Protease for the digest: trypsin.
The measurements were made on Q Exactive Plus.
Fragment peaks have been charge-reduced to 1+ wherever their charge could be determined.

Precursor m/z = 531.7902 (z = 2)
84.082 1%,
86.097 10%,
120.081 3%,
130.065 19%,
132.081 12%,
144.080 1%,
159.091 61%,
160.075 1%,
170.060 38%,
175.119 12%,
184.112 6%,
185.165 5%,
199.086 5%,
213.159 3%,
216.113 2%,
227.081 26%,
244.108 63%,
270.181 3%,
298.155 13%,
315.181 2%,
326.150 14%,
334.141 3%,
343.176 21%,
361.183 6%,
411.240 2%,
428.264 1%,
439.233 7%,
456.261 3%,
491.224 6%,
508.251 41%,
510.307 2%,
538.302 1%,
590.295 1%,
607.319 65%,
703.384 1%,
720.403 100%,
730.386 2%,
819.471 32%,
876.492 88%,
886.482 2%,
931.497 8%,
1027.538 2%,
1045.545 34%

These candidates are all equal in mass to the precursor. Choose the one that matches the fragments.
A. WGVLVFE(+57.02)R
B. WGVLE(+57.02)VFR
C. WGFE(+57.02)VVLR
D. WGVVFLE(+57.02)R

WGVLVFE(+57.02)R, listed as A. Matched b and y ions by option: 10 for A, 8 for B, 4 for C and 7 for D.

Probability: 0.90
Ions assigned:
175.119 → y1
361.183 → y2
508.251 → y3
607.319 → y4
720.403 → y5
819.471 → y6
876.492 → y7
244.108 → b2
343.176 → b3
456.261 → b4
491.224 → y3-NH3
590.295 → y4-NH3
216.113 → a2
315.181 → a3
428.264 → a4
185.165 → int. VL-CO
213.159 → int. VL
270.181 → int. GVL
334.141 → int. FE(+57.02)
86.097 → imm(L/I)
120.081 → imm(F)
159.091 → imm(W)